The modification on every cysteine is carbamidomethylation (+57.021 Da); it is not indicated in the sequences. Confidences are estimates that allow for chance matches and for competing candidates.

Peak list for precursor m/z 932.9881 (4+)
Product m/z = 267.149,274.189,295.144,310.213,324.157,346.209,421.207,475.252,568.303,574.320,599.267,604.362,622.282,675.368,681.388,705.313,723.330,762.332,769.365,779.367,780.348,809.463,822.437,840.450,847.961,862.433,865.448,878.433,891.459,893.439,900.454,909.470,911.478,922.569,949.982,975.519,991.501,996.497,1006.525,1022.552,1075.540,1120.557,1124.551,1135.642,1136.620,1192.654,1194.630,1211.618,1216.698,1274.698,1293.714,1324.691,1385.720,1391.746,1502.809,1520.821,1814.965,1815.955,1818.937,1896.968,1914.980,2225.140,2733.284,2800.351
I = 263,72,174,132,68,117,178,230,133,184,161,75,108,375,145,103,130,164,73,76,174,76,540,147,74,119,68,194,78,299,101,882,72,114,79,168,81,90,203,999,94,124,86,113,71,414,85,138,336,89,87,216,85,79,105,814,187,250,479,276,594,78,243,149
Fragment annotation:
  346.209 y3 +QAK
  475.252 y4 +E
  574.320 y5 +V
  675.368 y6 +T
  822.437 y7 +F
  909.470 y8 +S
  1022.552 y9 +L
  1135.642 y10 +I
  1192.654 y11 +G
  1293.714 y12 +T
  1914.980 y18
  1194.630 y33+++
  295.144 b2 +FF
  862.433 b7
  975.519 b8 +I
  1216.698 b10 +KL
  1814.965 b16
  891.459 y8-H2O
  1896.968 y18-H2O
  267.149 a2
  310.213 int(PVL)
  324.157 int(EPP)
  421.207 int(EPPP)
  599.267 int(PDGTVE)
  622.282 int(PPPESN)
  1815.955 b16 isotope
Call: FFPVLEEIKLPDGTVEPPPESNTGILSFTVEQAK - fairly high
Modifications: none; Chemical formula: C172H266N38O54; Calculated monoisotopic mass: 3727.9237 Da; Error: -0.1 ppm; Bonds covered: 16 of 33; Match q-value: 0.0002; Measured neutral mass: 3727.923 Da; Stretches of unproven order: P3-E7, K9-L10, P11-E16, P17-N22, Q32-K34

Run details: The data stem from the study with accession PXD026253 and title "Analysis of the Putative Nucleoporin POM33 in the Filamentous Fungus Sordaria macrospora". Biological source: Sordaria macrospora. Sample conditions: material: mycelium; medium: biomalt maize medium (BMM), liquid; time: 3 days growth; extract: anti-TagRFP-T pulldown, in-gel tryptic digest. The protease used was trypsin. For these measurements the instrument was Q Exactive HF. Fragments with a clear isotope pattern were recalculated as singly charged ions.